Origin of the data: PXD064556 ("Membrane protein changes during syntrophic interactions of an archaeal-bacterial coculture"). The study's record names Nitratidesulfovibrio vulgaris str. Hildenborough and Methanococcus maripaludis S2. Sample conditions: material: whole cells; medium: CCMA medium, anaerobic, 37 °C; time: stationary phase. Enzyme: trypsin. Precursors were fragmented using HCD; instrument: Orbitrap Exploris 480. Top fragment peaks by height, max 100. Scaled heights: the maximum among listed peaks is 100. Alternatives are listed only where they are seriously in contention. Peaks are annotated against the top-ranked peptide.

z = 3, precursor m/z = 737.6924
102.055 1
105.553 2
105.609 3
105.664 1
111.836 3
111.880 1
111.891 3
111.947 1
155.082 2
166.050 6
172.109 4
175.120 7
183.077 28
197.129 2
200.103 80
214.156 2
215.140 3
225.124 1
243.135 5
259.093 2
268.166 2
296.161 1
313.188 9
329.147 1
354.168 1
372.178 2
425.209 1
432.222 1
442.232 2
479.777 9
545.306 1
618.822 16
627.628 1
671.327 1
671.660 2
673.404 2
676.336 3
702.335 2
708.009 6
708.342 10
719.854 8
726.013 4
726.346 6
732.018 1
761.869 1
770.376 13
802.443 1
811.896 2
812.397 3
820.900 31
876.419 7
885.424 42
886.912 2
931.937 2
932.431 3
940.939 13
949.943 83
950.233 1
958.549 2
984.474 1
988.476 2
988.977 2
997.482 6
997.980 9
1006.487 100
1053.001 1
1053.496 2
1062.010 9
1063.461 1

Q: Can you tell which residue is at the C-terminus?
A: Arginine, R.

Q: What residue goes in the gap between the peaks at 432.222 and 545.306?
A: Taking the difference yields 113.084, in agreement with leucine or isoleucine (L/I), residue mass 113.084.

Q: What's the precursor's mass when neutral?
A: The calculation (m/z − 1.00728) × 3 returns 2210.055 Da.

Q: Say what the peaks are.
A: y1 +R at 175.120, y3 +QE at 432.222, y4 +L at 545.306, y5 +K at 673.404, y6 +E at 802.443, y7 +R at 958.549, y7++ at 479.777, y9++ +YD at 618.822, y10++ +D at 676.336, y11++ +S at 719.854, y12++ +T at 770.376, y13++ +T at 820.900, y14++ +E at 885.424, y15++ +E at 949.943, y16++ +I at 1006.487, y16+++ at 671.327, b2 +AQ at 200.103, b3 +I at 313.188, b4 +E at 442.232, y12-NH3++ at 761.869, y13-H2O++ at 811.896, y14-H2O++ at 876.419, y15-H2O++ at 940.939, y16-H2O++ at 997.482, y16-NH3++ at 997.980, y17-NH3++ at 1062.010, b2-NH3 at 183.077, b3-NH3 at 296.161, b4-NH3 at 425.209, a2 at 172.109, precursor-NH3+++ at 732.018, int IE-CO at 215.140, int IE-H2O at 225.124, int IE at 243.135, int EE at 259.093, int IEE-H2O at 354.168, int IEE at 372.178, imm(E) at 102.055, y16+++ isotope at 671.660, y13-H2O++ isotope at 812.397

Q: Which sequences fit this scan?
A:
#1 AQIEETTSDYDREKLQER 0.99